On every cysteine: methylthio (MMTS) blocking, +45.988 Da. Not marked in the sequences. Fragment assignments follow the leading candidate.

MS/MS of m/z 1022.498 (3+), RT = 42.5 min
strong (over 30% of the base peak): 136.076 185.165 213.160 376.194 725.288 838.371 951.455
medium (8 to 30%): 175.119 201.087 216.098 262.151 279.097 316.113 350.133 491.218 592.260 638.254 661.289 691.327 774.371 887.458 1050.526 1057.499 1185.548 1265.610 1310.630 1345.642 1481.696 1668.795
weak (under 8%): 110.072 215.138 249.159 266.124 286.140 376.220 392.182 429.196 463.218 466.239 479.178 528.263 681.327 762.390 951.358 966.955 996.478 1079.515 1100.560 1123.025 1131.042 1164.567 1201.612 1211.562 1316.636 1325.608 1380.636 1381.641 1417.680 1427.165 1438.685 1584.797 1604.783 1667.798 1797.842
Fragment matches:
  175.119 y1 +R
  262.151 y2 +S
  376.194 y3 +N
  491.218 y4 +D
  638.254 y5 +M[Oxidation]
  725.288 y6 +S
  838.371 y7 +L
  951.455 y8 +I
  1050.526 y9 +V
  1164.567 y10 +N
  1265.610 y11 +T
  1380.636 y12 +D
  1481.696 y13 +T
  1667.798 y15 +SV
  966.955 y17 2+ +HQ
  1427.165 y25 2+
  213.160 b2 +VL
  376.220 b3 +Y
  691.327 b6 +DAE
  1584.797 b14
  1345.642 b24 2+
  661.289 y6-CH4SO
  774.371 y7-CH4SO
  887.458 y8-CH4SO
  1201.612 y11-CH4SO
  1316.636 y12-CH4SO
  1079.515 y19-NH3 2+
  1123.025 y20-NH3 2+
  1668.795 b15-NH3
  185.165 a2
  201.087 int(AE)
  216.098 int(QS)
  266.124 int(HQ)
  279.097 int(YD)
  316.113 int(DAE)
  350.133 int(YDA)
  392.182 int(LYD)
  429.196 int(DAEI)
  463.218 int(LYDA)
  466.239 int(IHQS)
  479.178 int(YDAE)
  110.072 immonium H
  136.076 immonium Y
  1381.641 y12 isotope
Best hit: VLYDAEISQ[Deamidated]IHQSVTDTNVILSM[Oxidation]DNSR (50%) or VLYDAEISQIHQSVTDTNVILSM[Oxidation]DNSR via the M+1 peak (25%)
Neutral mass: 3064.472 Da

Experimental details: Organisms in this study: Caenorhabditis elegans and Homo sapiens. Sample details: strain: HEK293; material: cells; genotype: HA::AdipoR2 stable expression; extract: anti-HA immunoprecipitate; method: Q Exactive HF, HCD. The digestion used trypsin. The technique used to fragment the peptides was HCD.